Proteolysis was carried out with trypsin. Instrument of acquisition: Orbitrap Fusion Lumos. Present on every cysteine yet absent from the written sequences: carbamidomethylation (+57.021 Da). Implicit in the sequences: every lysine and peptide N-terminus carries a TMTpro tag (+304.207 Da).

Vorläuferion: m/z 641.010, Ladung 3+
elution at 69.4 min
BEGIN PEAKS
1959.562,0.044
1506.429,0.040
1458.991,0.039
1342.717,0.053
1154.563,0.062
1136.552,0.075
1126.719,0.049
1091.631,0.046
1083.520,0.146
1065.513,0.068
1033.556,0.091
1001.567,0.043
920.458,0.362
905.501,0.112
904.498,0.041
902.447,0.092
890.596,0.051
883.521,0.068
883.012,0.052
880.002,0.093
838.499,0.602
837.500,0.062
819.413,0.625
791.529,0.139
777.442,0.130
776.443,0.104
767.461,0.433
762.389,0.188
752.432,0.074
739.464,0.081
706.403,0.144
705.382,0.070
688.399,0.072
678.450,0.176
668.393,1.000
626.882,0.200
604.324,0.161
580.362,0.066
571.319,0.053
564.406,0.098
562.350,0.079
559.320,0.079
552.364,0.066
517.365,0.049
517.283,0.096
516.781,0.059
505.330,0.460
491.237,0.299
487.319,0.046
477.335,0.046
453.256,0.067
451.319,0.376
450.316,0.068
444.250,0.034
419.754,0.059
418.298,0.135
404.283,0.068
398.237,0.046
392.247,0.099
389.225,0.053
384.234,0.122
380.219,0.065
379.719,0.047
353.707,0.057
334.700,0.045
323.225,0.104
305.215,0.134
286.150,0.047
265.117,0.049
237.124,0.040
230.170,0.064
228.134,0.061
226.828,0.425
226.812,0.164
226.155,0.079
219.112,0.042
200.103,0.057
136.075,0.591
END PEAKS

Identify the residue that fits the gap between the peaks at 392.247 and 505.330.
Measured gap 113.083 versus residue mass 113.084: a match to leucine or isoleucine (L/I).

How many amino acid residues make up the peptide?
A total of 15 residues.

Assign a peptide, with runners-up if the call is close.
SIYVAYTGGTIGMQR [near certain]

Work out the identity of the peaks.
668.393 b3
819.413 y8
838.499 b5
136.075 Imm-Y
505.330 b2
767.461 b4
920.458 y9
491.237 y4
762.389 y7
604.324 y5
1083.520 y10
305.215 intact tag
392.247 b1
902.447 y9-H2O
739.464 a4
1136.552 y11-H2O
705.382 y6
1065.513 y10-H2O
1154.563 y11
265.117 int(YT)
286.150 y2-NH3
477.335 a2
487.319 b2-H2O
1001.567 b6
237.124 int(YT-CO)

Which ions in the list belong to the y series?
y4, y5, y6, y7, y8, y9, y10 and y11.

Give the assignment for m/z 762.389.
The signal at m/z 762.389 corresponds to y7, namely the last 7 residues (GTIGMQR), charge 1+.

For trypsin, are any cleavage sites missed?
The peptide contains none.